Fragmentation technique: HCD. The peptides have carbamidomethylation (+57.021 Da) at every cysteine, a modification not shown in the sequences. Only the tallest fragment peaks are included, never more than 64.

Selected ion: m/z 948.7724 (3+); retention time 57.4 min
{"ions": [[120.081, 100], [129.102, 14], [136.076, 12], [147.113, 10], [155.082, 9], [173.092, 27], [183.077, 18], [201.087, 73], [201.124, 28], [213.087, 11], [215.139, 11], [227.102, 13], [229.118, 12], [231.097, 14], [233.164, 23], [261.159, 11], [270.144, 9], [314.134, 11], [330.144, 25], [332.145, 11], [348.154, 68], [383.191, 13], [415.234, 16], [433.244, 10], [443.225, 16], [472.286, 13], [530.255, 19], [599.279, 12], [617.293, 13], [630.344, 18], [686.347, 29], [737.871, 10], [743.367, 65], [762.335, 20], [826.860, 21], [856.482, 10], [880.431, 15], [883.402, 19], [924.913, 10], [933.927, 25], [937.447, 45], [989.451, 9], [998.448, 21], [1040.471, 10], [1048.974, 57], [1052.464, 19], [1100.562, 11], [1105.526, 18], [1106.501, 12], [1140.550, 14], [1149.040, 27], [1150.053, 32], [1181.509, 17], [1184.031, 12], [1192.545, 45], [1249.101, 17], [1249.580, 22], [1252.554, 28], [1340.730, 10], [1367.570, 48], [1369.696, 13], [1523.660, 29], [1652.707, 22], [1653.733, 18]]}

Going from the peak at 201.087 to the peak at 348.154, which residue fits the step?
The peaks are 147.067 apart, matching phenylalanine (F) with residue mass 147.068.

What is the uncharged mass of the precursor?
Mass (neutral) 2843.295 Da, computed as (m/z − 1.00728) × 3.

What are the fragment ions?
mz,ion
147.113,y1 +K
686.347,y6
743.367,y7 +G
880.431,y8 +H
937.447,y9 +G
1052.464,y10 +D
1181.509,y11 +E
1252.554,y12 +A
1367.570,y13 +D
1523.660,y15 +GV
762.335,y15++
1652.707,y16 +E
826.860,y16++
883.402,y17++ +I
933.927,y18++ +T
998.448,y19++ +E
1048.974,y20++ +T
1105.526,y21++ +L
1149.040,y22++ +S
1192.545,y23++ +S
1249.101,y24++ +L
201.087,b2 +EA
348.154,b3 +F
129.102,y1-H2O
924.913,y18-H2O++
989.451,y19-H2O++
1184.031,y23-NH3++
183.077,b2-H2O
330.144,b3-H2O
443.225,b4-H2O
530.255,b5-H2O
617.293,b6-H2O
173.092,a2
155.082,internal GP
201.124,internal LS
213.087,internal TE-H2O
215.139,internal LT
231.097,internal TE
233.164,internal FL-CO
261.159,internal FL
314.134,internal TET-H2O
332.145,internal TET
120.081,immonium F

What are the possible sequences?
EAFLSSLTETIEGVDAEDGHGPGEQQK [confident, 99%]

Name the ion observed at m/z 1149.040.
The peak at m/z 1149.040 is assigned to y22++, which represents the last 22 residues (SLTETIEGVDAEDGHGPGEQQK), charge 2+.

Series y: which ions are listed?
y1, y6, y7, y8, y9, y10, y11, y12, y13, y15, y16, y17, y18, y19, y20, y21, y22, y23 and y24.

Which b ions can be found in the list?
b2 and b3.

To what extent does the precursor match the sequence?
The computed m/z is 948.7772; the error is therefore -5.0 ppm.